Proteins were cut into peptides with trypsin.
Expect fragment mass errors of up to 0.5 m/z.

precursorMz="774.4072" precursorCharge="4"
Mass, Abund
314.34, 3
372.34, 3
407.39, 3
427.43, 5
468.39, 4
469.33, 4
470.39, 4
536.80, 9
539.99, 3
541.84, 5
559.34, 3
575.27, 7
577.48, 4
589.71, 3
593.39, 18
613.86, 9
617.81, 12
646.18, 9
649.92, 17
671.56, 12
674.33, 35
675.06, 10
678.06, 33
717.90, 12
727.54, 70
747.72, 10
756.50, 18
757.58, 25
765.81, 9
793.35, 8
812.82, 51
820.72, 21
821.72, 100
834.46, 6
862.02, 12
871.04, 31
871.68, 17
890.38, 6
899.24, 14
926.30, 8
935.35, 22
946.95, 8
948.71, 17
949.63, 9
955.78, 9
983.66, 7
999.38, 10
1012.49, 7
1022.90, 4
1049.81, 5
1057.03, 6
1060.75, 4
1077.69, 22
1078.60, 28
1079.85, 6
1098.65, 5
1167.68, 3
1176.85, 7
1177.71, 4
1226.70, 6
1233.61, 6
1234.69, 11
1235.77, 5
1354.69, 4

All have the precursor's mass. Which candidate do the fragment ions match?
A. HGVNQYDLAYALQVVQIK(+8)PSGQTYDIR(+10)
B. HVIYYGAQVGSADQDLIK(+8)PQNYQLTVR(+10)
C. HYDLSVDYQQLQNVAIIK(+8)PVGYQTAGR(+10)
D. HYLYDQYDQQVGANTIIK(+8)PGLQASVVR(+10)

HYLYDQYDQQVGANTIIK(+8)PGLQASVVR(+10), option D. Compare the matched b and y ions: 3 for A, 2 for B, 1 for C and 24 for D.

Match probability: 99%
Peak labels: y10++ 536.80, b4-H2O+ 559.34, y11++ 593.39, b9++ 613.86, y12++ 649.92, b5-H2O+ 674.33, b10++ 678.06, b11++ 727.54, y14++ 757.58, y15++ 793.35, y16++ 821.72, y17-H2O++ 862.02, y17++ 871.04, b15++ 899.24, y18++ 935.35, b16++ 955.78, y19++ 999.38, b8+ 1098.65, y11-H2O+ 1167.68, b9+ 1226.70, b10+ 1354.69